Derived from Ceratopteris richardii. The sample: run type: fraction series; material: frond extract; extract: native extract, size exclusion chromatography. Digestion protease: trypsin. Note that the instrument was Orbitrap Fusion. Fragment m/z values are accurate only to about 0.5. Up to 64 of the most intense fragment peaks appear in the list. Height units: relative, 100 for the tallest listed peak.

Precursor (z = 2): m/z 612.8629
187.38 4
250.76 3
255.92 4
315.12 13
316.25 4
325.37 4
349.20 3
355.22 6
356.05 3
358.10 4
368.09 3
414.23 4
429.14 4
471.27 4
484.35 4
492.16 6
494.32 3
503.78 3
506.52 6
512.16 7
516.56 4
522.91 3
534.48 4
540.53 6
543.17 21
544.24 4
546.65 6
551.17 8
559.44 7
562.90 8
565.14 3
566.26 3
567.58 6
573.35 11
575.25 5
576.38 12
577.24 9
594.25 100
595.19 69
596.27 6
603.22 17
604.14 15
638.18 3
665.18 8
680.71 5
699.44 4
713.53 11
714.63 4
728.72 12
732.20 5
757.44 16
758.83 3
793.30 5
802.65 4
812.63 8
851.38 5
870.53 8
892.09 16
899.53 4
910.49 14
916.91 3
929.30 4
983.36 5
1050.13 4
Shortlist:
1. ELGLVDAIVPAK | probable, 90%
Molecular formula: C56H97N13O17
Calculated mass: 1223.7125 Da
Error: -1.1 ppm
Share of listed intensity explained: 12%
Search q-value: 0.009
Neutral mass: 1223.711 Da
Fragment ions: 315.12 (y3), 414.23 (y4), 713.53 (y7), 812.63 (y8), 512.16 (b5), 910.49 (b9), 494.32 (b5-H2O), 484.35 (a5), 714.63 (y7+i)